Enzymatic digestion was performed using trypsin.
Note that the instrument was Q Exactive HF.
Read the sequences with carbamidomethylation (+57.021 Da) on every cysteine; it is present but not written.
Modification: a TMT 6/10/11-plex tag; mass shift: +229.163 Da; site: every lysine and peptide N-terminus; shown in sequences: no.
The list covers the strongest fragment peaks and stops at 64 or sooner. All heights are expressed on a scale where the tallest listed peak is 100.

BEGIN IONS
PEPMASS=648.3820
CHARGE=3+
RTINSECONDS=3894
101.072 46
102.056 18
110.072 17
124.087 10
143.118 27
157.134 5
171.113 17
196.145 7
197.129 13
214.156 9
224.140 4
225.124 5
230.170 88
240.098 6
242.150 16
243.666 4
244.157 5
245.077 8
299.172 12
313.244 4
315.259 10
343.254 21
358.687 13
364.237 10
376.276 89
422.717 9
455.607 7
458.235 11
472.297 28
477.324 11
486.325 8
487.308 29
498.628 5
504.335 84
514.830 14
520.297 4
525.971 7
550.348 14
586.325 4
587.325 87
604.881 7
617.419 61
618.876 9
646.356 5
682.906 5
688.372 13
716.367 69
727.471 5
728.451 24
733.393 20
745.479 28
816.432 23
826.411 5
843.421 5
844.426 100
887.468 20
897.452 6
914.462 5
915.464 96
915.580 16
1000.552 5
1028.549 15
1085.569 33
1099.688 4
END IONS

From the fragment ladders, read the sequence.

Precursor m/z 648.3820 at 3+ works out to 1942.124 Da neutral mass.

From a start of water plus a proton (19.018), the y ions read from the C-terminal end:
y1 376.276: +357.258 = K(+229.16)
y2 504.335: +128.059 = Q
y3 617.419: +113.084 = L/I
y4 745.479: +128.060 = Q
y6 915.580: +170.101 = a gap that fits A + V, or G + L/I (order open)
MH+ minus the last y ion: 1027.55 = a stretch that the mass alone does not identify

b ladder, read from the N-terminal end, beginning with a proton (1.007):
b1 343.254: +342.247 = L/I with the terminal +229.16
b2 472.297: +129.043 = E
b3 587.325: +115.028 = D
b4 716.367: +129.042 = E
b5 844.426: +128.059 = Q
b6 915.464: +71.038 = A
b7 1028.549: +113.085 = L/I
b8 1085.569: +57.020 = G

Joining the ladders at b 1085.569 and y 745.479: 113.09 = L/I

Peptide matched to the spectrum: IEDEQAIGIQLQK, computed mass 1942.114 Da. Telling L from I takes more than these masses.

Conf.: 0.99
Marked peaks: {"y1": 376.276, "y2": 504.335, "y3": 617.419, "y4": 745.479, "y6": 915.580, "b1": 343.254, "b2": 472.297, "b3": 587.325, "b4": 716.367, "b5": 844.426, "b6": 915.464, "b7": 1028.549, "b8": 1085.569, "y2-H2O": 486.325, "y2-NH3": 487.308, "y2-NH3++": 244.157, "y4-H2O": 727.471, "y4-NH3": 728.451, "b5-H2O": 826.411, "b6-H2O": 897.452, "a1": 315.259, "a4": 688.372, "a5": 816.432, "a6": 887.468, "a7": 1000.552, "internal IG-CO": 143.118, "internal IG": 171.113, "internal IQ-CO": 214.156, "internal IQ": 242.150, "internal ED": 245.077, "internal GIQ": 299.172, "Q immonium": 101.072, "E immonium": 102.056, "tag ion": 230.170}